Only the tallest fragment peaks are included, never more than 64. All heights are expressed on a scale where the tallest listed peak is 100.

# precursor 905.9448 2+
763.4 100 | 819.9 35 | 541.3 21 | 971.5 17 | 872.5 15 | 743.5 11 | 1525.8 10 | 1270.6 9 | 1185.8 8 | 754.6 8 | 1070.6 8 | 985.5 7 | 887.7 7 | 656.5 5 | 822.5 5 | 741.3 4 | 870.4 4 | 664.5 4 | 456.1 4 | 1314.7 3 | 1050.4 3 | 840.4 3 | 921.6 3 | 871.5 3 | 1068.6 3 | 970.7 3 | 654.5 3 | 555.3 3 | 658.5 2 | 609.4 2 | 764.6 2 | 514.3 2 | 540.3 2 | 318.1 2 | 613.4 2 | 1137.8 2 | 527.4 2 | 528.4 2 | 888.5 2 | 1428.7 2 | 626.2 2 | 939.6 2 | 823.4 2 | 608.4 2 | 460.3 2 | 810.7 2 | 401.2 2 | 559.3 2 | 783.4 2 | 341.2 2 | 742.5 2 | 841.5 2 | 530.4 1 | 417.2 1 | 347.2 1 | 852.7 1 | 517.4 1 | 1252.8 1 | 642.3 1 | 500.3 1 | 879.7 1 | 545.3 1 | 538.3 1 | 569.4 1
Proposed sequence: ATLPNEDVVESDPSTTK[+8.0142] (confident)
PTMs: a heavy SILAC label on K17
Matched intensity: 75%
Backbone bonds with an ion: 10 of 16
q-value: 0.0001
From protein: Small ribosomal subunit protein bS1 (rpsA, Q99U14)
Residues: 349-365
Measured neutral mass: 1809.875 Da
Stretches of unproven order: A1-T2, P4-N5, P13-K17
Assigned peaks: 541.3 (y5); 609.4 (b6-NH3); 656.5 (y6); 741.3 (b7); 742.5 (b7 isotope); 743.5 (y7); 754.6 (y14-H2O^2+); 763.4 (y14^2+); 819.9 (y15^2+); 822.5 (b8-H2O); 840.4 (b8); 841.5 (b8 isotope); 872.5 (y8); 921.6 (b9-H2O); 939.6 (b9); 971.5 (y9); 1068.6 (b10); 1070.6 (y10); 1185.8 (y11); 1270.6 (b12); 1314.7 (y12); 1525.8 (y14)

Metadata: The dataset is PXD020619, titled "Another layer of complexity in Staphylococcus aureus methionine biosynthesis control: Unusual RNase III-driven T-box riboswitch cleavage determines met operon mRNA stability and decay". Organism: Staphylococcus aureus subsp. aureus str. Newman. The enzyme used for digestion was trypsin. Fragmentation was carried out by CID. Fragments were measured at unit resolution, so match them within 0.5 m/z.